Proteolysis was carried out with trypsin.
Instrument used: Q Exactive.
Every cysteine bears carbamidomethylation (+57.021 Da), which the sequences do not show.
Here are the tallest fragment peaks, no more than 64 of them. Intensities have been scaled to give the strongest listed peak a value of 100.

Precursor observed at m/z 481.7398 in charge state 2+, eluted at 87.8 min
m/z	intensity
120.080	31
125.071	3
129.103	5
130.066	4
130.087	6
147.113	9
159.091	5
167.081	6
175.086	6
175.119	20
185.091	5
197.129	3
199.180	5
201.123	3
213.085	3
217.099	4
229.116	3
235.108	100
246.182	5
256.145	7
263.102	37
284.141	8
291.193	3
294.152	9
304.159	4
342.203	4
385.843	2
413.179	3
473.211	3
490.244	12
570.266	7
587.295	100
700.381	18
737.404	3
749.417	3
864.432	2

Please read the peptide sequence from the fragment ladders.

The precursor has m/z 481.7398 and charge 2+, which gives a neutral mass of 961.465 Da.

From the C-terminus, the y series, with water plus one proton (19.018) as its origin:
y1 175.119: +156.101 = R
y2 304.159: +129.040 = E
y3 490.244: +186.085 = W
y4 587.295: +97.051 = P
y5 700.381: +113.086 = L/I
Subtract the last y ion from the whole peptide (MH+): 262.09 = a gap that could be D + F, or M + M

Result: [gap 262.09]LPWER, incomplete where a mass is shown. Each L may be isoleucine.

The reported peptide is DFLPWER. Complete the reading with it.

262.09 Da is DF, whose residues add up to 262.095.
Total: 961.466 Da calculated, 961.465 Da from the precursor.

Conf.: 99%
Marked peaks: 120.080: F immonium, 159.091: W immonium, 175.119: y1, 235.108: a2, 256.145: PW-CO internal, 263.102: b2, 284.141: PW internal, 294.152: y4 2+, 304.159: y2, 473.211: y3-NH3, 490.244: y3, 570.266: y4-NH3, 587.295: y4, 700.381: y5